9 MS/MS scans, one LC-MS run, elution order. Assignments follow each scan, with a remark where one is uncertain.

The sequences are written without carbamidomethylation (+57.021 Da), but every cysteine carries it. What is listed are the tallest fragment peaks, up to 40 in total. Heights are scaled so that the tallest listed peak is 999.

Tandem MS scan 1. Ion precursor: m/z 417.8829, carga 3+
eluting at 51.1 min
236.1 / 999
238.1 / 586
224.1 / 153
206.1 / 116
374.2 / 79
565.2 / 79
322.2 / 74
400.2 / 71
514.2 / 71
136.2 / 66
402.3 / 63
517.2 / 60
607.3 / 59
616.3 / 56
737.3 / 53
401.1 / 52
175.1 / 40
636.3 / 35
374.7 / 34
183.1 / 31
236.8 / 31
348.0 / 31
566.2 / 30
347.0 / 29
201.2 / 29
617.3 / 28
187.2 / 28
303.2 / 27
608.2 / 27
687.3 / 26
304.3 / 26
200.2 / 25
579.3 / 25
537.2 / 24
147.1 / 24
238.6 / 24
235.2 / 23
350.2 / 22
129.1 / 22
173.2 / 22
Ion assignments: 175.1 y1 +R, 303.2 y2 +Q, 565.2 y4 +YV, 636.3 y5 +A, 517.2 b5, 616.3 b6 +V, 687.3 b7 +A, 136.2 imm(Y), 566.2 y4+i, 617.3 b6+i
Interpretation: KGESDVAYVQR [90%]
Modifications: none; Theoretical neutral mass: 1250.6255 Da; Precursor error: +1.1 ppm; Explained intensity: 14%; From protein: Coiled-coil domain-containing protein 137 (Ccdc137, Q8R0K4); Residues: 118-128; Taxon: Mus musculus; Neutral mass: 1250.627 Da

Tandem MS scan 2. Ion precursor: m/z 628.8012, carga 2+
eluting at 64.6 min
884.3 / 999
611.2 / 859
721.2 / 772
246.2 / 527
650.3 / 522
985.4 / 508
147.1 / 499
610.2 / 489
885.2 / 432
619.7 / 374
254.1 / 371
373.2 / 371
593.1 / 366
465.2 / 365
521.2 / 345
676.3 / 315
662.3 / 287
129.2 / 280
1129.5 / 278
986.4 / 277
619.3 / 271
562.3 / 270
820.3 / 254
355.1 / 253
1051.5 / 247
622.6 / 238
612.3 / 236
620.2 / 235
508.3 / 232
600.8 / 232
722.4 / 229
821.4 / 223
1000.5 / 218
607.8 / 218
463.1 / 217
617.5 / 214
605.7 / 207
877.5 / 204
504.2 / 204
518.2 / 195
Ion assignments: 521.2 y4, 650.3 y5 +E, 721.2 y6 +A, 884.3 y7 +Y, 985.4 y8 +T, 593.1 y10²⁺ +SL, 373.2 b4, 504.2 y4-NH3, 254.1 b3-H2O, 355.1 b4-H2O, 518.2 b5-H2O, 619.7 p-H2O²⁺, 722.4 y6+i, 885.2 y7+i, 986.4 y8+i
Interpretation: ASLTYAEAQM[+15.9949]R [99%]
Modifications: oxidation on M10; Theoretical neutral mass: 1255.5867 Da; Precursor error: +0.9 ppm; Explained intensity: 45%; From protein: Exosome complex exonuclease RRP44 (Dis3, Q9CSH3); Residues: 586-596; Taxon: Mus musculus; Neutral mass: 1255.588 Da

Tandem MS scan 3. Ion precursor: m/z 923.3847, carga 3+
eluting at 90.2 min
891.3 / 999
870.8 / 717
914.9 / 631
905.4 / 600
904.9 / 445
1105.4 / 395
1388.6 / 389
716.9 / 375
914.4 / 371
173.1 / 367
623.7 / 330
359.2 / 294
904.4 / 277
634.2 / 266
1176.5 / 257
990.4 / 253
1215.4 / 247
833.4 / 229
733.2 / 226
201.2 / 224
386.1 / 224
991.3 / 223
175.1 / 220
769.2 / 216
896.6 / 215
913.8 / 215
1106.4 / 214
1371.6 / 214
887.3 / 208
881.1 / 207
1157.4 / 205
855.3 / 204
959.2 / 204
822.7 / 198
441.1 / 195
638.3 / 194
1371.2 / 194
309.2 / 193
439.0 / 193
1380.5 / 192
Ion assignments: 175.1 y1 +R, 359.2 y3 +PS, 634.2 y5 +CD, 733.2 y6 +V, 891.3 y8 +GT, 990.4 y9 +V, 1105.4 y10 +D, 1176.5 y11 +A, 1380.5 y13 +GM[+15.9949], 855.3 y16²⁺ +DTL, 638.3 b11²⁺, 1388.6 b12 +L, 1157.4 b10-NH3, 881.1 b16-H2O²⁺ or y24³⁺, 1106.4 y10+i
Interpretation: QDLCGSHTCDTLGM[+15.9949]ADVGTVCDPSR [90%]
Modifications: oxidation on M14; Theoretical neutral mass: 2767.1306 Da; Precursor error: +0.6 ppm; Explained intensity: 38%; From protein: A disintegrin and metalloproteinase with thrombospondin motifs 1 (Adamts1, P97857); Residues: 360-384; Taxon: Mus musculus; Neutral mass: 2767.132 Da

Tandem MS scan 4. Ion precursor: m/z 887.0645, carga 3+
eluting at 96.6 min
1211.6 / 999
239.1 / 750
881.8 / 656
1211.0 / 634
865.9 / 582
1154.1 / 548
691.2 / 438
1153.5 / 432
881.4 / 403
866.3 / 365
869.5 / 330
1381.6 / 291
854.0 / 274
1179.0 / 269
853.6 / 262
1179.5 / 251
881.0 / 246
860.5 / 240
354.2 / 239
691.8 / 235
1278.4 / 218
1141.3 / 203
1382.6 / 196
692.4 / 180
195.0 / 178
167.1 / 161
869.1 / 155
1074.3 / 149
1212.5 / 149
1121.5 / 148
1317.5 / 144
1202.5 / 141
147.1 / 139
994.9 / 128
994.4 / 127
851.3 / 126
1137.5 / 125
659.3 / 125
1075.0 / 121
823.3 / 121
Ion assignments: 823.3 y7, 1137.5 y10 +WGA, 1381.6 y12 +PM[+15.9949], 691.2 y12²⁺, 994.9 y17²⁺, 1074.3 y18²⁺ +C, 1153.5 y20²⁺ +GT, 1211.0 y21²⁺ +D, 853.6 y22³⁺ +H, 239.1 b2 +TH, 354.2 b3 +D, 1141.3 b10, 1278.4 b11 +H, 1179.0 b21²⁺, 1202.5 y21-NH3²⁺ or y21-H2O²⁺, 881.4 p-H2O³⁺, 1382.6 y12+i
Interpretation: THDGTCNNLQHPM[+15.9949]WGASLTAFER [90%]
Modifications: oxidation on M13; Theoretical neutral mass: 2658.1704 Da; Precursor error: +0.5 ppm; Explained intensity: 44%; From protein: Peroxidasin homolog (Pxdn, Q3UQ28); Residues: 740-762; Taxon: Mus musculus; Neutral mass: 2658.172 Da

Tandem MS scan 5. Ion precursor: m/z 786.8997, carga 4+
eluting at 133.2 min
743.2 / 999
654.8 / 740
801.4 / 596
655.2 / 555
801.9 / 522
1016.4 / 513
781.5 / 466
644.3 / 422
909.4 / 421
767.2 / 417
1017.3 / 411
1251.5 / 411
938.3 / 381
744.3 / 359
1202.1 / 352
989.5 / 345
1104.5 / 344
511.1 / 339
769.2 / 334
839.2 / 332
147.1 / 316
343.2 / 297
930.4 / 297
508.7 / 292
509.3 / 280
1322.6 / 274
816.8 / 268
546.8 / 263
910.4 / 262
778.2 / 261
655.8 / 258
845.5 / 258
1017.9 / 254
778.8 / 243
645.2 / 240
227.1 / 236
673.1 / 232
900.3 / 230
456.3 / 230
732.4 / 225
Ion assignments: 147.1 y1 +K, 767.2 y13²⁺, 816.8 y14²⁺ +V, 1017.9 y17²⁺ +CQL, 769.2 y20³⁺ +EAA, 1202.1 y21²⁺ +P, 801.4 y21³⁺, 1251.5 y22²⁺ +V, 644.3 b5, 743.2 b6 +V, 909.4 b24³⁺, 930.4 y7-NH3, 744.3 b6+i
Interpretation: NRFPEVPEAACQLVSLEGLSLYHNCLK [90%]
Modifications: only the fixed ones; Theoretical neutral mass: 3143.5532 Da; Precursor error: +5.2 ppm; Explained intensity: 38%; Neutral mass: 3143.570 Da

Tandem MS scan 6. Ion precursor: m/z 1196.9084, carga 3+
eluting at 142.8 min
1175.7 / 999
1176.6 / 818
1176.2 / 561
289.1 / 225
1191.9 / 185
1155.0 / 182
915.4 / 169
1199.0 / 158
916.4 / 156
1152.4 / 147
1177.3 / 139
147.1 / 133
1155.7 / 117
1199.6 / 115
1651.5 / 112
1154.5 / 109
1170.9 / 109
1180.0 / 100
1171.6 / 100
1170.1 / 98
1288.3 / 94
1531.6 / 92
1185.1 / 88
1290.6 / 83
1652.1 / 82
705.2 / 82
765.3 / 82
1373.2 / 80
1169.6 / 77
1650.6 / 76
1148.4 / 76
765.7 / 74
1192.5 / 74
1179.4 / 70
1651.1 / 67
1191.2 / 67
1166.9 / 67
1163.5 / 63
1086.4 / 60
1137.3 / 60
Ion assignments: 289.1 y2 +NR, 705.2 y6, 915.4 y8 +PI, 1171.6 y10 +QK, 765.3 b12²⁺, 1650.6 b28²⁺, 1154.5 b9-H2O or y10-NH3, 1191.2 p-H2O³⁺
Interpretation: RGEDLFM[+15.9949]CM[+15.9949]DIQLVEALCGFQKPISTLDNR [60%]
Neutral mass: 3587.703 Da

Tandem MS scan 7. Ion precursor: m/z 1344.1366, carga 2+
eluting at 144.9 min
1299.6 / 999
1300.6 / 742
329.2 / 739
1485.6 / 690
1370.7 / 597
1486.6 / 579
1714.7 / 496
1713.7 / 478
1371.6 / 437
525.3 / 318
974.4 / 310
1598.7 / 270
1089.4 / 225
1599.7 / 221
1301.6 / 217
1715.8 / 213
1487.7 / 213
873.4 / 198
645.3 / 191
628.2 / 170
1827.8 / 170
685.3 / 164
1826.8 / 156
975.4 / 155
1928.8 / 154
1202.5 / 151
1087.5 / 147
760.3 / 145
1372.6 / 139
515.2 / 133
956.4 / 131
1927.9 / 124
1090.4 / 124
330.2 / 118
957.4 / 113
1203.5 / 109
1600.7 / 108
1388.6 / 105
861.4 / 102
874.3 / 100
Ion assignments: 329.2 y3 +PGR, 525.3 y5 +PV, 685.3 y6 +C, 873.4 y8 +ST, 1087.5 y10 +LT, 1299.6 y12 +PD, 1370.7 y13 +A, 1485.6 y14 +D, 1598.7 y15 +I, 1713.7 y16 +D, 1826.8 y17 +L, 1927.9 y18 +T, 645.3 b6, 760.3 b7 +D, 861.4 b8 +T, 1089.4 b10 +LD, 1388.6 b13 +IDA, 515.2 b5-NH3, 628.2 b6-NH3, 956.4 b9-H2O or y9-H2O, 974.4 y9 or b9, 1202.5 b11 or y11, 874.3 y8+i, 1090.4 b10+i, 1300.6 y12+i, 1371.6 y13+i, 1486.6 y14+i, 1599.7 y15+i, 1714.7 y16+i, 1827.8 y17+i, 1928.8 y18+i
Interpretation: SGSWNLDTLDIDAPDLTSTCPVPGR [99%]
Modifications: only the fixed ones; Theoretical neutral mass: 2686.2545 Da; Precursor error: +1.6 ppm; Explained intensity: 87%; From protein: E3 ubiquitin-protein ligase TRIM21 (Trim21, Q62191); Residues: 258-282; Taxon: Mus musculus; Neutral mass: 2686.259 Da

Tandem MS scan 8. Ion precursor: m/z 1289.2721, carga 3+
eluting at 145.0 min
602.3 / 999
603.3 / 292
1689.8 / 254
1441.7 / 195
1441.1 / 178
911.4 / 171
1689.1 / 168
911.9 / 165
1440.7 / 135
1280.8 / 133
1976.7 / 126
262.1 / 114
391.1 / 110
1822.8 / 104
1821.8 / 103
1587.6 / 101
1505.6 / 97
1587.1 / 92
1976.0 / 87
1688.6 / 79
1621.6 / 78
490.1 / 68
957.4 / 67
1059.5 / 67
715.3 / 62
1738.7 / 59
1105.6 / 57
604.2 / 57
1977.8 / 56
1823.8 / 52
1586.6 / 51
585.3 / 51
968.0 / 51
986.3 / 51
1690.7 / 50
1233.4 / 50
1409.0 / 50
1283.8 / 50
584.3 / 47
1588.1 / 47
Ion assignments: 1821.8 y15, 911.4 y15²⁺, 968.0 y16²⁺ +I, 1441.1 y24²⁺, 1505.6 y25²⁺ +E, 1587.1 y26²⁺ +Y, 1689.1 y28²⁺ +GF, 1738.7 y29²⁺ +V, 262.1 b2 +M[+15.9949]N, 391.1 b3 +E, 490.1 b4 +V, 986.3 b8, 1621.6 b13, 957.4 b16-H2O²⁺, 1822.8 y15+i
Interpretation: M[+15.9949]NEVGFYEPFM[+15.9949]DEPNVIPNKPYTEEELVEFVK [90%]
Modifications: oxidation on M1 and oxidation on M11; Theoretical neutral mass: 3864.7790 Da; Precursor error: +4.0 ppm; Explained intensity: 31%; From protein: Calsequestrin-2 (Casq2, O09161); Residues: 211-242; Taxon: Mus musculus; Neutral mass: 3864.794 Da

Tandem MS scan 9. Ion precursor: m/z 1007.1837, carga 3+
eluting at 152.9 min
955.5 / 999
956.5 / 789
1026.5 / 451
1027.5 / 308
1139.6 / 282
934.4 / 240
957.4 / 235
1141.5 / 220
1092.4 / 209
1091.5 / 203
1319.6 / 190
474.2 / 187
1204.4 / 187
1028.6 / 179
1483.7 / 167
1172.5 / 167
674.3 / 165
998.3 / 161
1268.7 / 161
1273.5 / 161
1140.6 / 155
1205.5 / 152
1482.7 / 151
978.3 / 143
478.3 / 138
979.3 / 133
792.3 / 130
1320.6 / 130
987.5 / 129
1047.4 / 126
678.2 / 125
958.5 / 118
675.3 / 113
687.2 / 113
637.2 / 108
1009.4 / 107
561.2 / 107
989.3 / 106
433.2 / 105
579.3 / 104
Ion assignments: 433.2 y4, 561.2 y5 +Q, 674.3 y6 +L, 955.5 y9 +PAI, 478.3 y9²⁺, 1026.5 y10 +A, 1139.6 y11 +L, 792.3 b7, 978.3 b9 +AD, 1091.5 b10 +I, 1204.4 b11 +L, 1273.5 b12-H2O, 1027.5 y10+i, 1140.6 y11+i, 1205.5 b11+i
Interpretation: AVEM[+15.9949]SEEADILSVSQFQLAPAILQGQTK [90%]
Modifications: oxidation on M4; Theoretical neutral mass: 3018.5220 Da; Precursor error: +2.4 ppm; Explained intensity: 45%; From protein: CDK5 regulatory subunit-associated protein 3 (Cdk5rap3, Q99LM2); Residues: 365-392; Taxon: Mus musculus; Neutral mass: 3018.529 Da

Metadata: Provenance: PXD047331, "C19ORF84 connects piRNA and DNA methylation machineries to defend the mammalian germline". In terms of species, the sample is from Mus musculus. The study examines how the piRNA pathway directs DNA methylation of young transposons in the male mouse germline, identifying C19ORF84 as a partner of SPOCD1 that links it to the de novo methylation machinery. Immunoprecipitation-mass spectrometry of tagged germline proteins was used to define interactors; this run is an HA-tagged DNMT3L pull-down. Digested with trypsin. Setup: Orbitrap Fusion Lumos, HCD. MS2 resolution: low (0.5 m/z tolerance).